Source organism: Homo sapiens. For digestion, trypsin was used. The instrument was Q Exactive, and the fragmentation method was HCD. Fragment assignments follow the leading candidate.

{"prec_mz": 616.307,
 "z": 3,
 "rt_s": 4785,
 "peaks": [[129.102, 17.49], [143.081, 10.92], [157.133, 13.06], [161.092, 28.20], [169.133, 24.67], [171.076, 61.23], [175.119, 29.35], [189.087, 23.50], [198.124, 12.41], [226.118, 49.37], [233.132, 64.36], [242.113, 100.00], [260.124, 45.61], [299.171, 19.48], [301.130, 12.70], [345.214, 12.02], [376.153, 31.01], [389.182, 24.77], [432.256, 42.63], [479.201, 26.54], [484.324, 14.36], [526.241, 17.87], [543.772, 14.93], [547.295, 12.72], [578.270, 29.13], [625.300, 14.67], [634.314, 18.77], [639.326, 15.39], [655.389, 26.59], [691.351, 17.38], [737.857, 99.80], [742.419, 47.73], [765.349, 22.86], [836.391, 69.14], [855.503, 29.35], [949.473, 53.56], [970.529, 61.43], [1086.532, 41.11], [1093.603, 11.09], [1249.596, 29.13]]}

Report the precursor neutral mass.
1845.899 Da, i.e. (m/z − 1.00728) × 3.

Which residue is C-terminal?
That is arginine (R).

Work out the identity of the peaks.
175.119 = y1; 432.256 = y4; 634.314 = y6; 765.349 = y7; 836.391 = y8; 949.473 = y9; 1086.532 = y10; 543.772 = y10 2+; 1249.596 = y11; 625.300 = y11 2+; 737.857 = y13 2+; 189.087 = b2; 260.124 = b3; 171.076 = b2-H2O; 242.113 = b3-H2O; 161.092 = a2; 198.124 = PQ-CO internal; 226.118 = PQ internal; 301.130 = YH internal; 389.182 = PQY internal; 526.241 = PQYH internal; 639.326 = PQYHL internal

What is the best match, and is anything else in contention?
- TSAIPQYHLAMSDGSIR (99%)
Likely also present: M(+15.99)IDLSGNPVLR, charge 2, m/z 615.83; its peaks: 376.153 = b3; 484.324 = y4; 655.389 = y6; 742.419 = y7; 855.503 = y8; 970.529 = y9